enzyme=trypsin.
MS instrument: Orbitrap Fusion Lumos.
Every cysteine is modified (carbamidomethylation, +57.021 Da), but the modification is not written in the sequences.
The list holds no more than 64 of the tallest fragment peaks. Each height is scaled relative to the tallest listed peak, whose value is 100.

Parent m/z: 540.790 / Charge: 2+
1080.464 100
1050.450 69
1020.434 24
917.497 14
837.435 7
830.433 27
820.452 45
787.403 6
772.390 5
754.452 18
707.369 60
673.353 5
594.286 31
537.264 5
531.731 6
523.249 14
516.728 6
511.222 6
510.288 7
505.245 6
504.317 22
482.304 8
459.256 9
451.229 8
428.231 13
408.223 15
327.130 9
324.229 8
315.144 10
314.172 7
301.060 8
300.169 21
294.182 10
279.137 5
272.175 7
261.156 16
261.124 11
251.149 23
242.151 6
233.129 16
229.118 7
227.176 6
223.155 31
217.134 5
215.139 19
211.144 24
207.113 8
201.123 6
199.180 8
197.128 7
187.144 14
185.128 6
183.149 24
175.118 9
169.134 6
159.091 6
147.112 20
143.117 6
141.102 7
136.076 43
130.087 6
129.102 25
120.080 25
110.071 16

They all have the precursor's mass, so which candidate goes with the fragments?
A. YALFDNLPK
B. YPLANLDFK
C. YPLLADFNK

YPLLADFNK (C). How many b and y ions match? 3 for A, 8 for B and 11 for C.

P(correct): 0.99
Fragment assignments: 120.080 imm F, 129.102 y1-H2O, 130.087 y1-NH3, 136.076 imm Y, 147.112 y1, 233.129 a2, 261.124 b2, 261.156 y2, 324.229 internal-PLL, 408.223 y3, 459.256 y8^2, 510.288 internal-PLLAD, 523.249 y4, 594.286 y5, 673.353 b6, 707.369 y6, 820.452 y7, 917.497 y8